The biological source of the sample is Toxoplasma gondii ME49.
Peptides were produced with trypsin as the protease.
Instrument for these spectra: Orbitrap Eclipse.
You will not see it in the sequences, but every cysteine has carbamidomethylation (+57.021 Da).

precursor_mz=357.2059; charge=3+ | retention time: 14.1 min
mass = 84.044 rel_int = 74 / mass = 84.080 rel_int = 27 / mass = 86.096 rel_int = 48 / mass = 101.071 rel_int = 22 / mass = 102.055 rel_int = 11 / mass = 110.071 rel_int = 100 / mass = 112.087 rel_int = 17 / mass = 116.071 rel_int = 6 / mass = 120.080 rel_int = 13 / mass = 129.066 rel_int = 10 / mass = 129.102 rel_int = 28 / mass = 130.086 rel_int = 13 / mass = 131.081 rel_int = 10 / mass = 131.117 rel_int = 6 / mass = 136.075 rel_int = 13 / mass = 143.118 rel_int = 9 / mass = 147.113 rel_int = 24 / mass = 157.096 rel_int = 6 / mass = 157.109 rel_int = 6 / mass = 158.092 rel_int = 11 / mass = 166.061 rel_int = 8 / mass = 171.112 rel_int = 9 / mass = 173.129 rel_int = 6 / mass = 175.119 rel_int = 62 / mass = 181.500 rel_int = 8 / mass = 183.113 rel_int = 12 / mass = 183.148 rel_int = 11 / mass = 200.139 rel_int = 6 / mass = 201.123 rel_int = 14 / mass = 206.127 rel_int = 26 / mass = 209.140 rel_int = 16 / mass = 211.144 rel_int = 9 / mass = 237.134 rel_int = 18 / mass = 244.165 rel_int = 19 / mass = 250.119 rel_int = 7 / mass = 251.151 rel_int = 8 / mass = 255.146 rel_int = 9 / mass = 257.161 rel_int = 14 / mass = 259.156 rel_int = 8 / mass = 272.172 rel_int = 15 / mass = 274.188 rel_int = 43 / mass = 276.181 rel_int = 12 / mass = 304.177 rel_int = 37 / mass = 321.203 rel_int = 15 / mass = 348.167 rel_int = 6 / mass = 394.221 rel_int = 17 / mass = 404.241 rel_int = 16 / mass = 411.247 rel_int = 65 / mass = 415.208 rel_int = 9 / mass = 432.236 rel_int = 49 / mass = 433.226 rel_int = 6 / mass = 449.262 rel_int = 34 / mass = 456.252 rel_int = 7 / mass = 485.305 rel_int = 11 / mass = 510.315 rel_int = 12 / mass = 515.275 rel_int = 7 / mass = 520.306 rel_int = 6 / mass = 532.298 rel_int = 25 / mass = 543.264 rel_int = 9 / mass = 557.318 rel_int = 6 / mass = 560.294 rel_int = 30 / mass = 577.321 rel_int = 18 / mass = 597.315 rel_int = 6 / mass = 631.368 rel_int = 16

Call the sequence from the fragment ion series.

The precursor ion at m/z 357.2059 carries charge 3+, so its neutral mass is 1068.596 Da.

y ions read from the C-terminal end; the starting point is water plus a proton (19.018):
y1 175.119: +156.101 = R
y2 274.188: +99.069 = V
y3 411.247: +137.059 = H
y4 510.315: +99.068 = V
End of the y ladder to MH+: 559.29 = a gap, not read here

b series, reading in from the N-terminus, initial value a proton (1.007):
b2 304.177: +303.170 = maybe F + R; order not shown
b3 432.236: +128.059 = Q
b4 560.294: +128.058 = Q

What the steps support is [303.170 Da]QQVHVR; they leave the rest open.

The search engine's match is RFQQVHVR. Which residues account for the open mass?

303.170: RF, 303.170 by calculation
The whole peptide comes to 1068.594 Da, against 1068.596 measured.

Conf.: very strong, 99%
Marked peaks:
ion	m/z
y1 +R	175.119
y2 +V	274.188
y3 +H	411.247
y3^2	206.127
y4 +V	510.315
b2 +RF	304.177
b3 +Q	432.236
b4 +Q	560.294
y1-18	157.109
y1-17	158.092
y2-17	257.161
y3-17	394.221
b3-17	415.208
b4-17	543.264
a2	276.181
a3	404.241
a4	532.298
int(VH-28)	209.140
int(VH)	237.134
immonium Q-17	84.044
immonium Q	101.071
immonium H	110.071
immonium R-17	112.087
immonium F	120.080